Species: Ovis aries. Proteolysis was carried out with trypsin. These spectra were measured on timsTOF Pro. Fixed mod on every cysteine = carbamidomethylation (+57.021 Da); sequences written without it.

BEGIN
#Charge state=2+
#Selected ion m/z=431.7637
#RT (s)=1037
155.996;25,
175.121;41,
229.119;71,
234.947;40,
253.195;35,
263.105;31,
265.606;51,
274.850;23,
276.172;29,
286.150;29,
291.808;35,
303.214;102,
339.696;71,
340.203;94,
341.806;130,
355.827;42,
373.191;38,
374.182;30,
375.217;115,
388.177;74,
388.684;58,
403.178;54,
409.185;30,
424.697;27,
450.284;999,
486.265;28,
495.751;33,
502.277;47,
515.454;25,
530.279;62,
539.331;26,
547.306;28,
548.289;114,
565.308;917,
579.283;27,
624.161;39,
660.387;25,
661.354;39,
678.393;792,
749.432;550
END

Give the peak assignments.
175.121 is y1, 229.119 is int(LD), 276.172 is int(FK), 303.214 is y2, 339.696 is y5(2+), 375.217 is y6(2+), 450.284 is y3, 547.306 is y4-H2O, 548.289 is y4-NH3, 565.308 is y4, 660.387 is y5-H2O, 661.354 is y5-NH3, 678.393 is y5, 749.432 is y6

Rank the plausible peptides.
LALDFKR (prob. 99%)

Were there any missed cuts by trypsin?
Uncut after K6; total 1.

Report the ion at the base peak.
The peak at m/z 450.284 belongs to y3, i.e. the last 3 residues (FKR), charge 1+.